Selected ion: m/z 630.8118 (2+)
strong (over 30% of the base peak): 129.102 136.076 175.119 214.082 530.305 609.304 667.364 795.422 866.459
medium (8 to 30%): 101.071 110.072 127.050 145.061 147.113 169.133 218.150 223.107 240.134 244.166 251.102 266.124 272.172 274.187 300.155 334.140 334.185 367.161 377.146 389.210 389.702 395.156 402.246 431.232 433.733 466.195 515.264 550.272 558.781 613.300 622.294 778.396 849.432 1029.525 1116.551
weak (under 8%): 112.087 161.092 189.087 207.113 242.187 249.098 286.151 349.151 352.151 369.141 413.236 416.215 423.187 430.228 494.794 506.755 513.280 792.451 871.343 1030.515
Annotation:
175.119 y1 +R
274.187 y2 +V
402.246 y3 +Q
530.305 y4 +Q
667.364 y5 +H
334.185 y5^2+
795.422 y6 +Q
866.459 y7 +A
433.733 y7^2+
1029.525 y8 +Y
515.264 y8^2+
1116.551 y9 +S
558.781 y9^2+
145.061 b1 +(carb)-T
395.156 b3 +SY
466.195 b4 +A
513.280 y4-17
778.396 y6-17
389.702 y6-17^2+
849.432 y7-17
506.755 y8-17^2+
550.272 y9-17^2+
214.082 b2-18
377.146 b3-18
367.161 a3
622.294 p-17^2+
223.107 int(SY-28)
251.102 int(SY)
266.124 int(QH)
101.071 imm. Q
110.072 imm. H
112.087 imm. R-17
136.076 imm. Y
Peptide: (carb)-TSYAQHQQVR
Confidence: 90%
PTMs: carbamylation on the N-terminus; Formula: C52H81N19O18; Theoretical neutral mass: 1259.6007 Da; Mass error: +6.6 ppm; Matched intensity: 67%; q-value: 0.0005; Order taken from the database: none

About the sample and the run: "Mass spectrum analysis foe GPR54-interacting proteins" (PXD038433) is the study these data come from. Source organism: Mus musculus. Experimental condition: strain: RAW264.7; material: macrophage cell line whole-cell lysate; time: 20 minutes; extract: anti-Gpr54 immunoprecipitation, on-bead tryptic digest. Proteins were digested with trypsin. Run on Q Exactive, fragmented with HCD.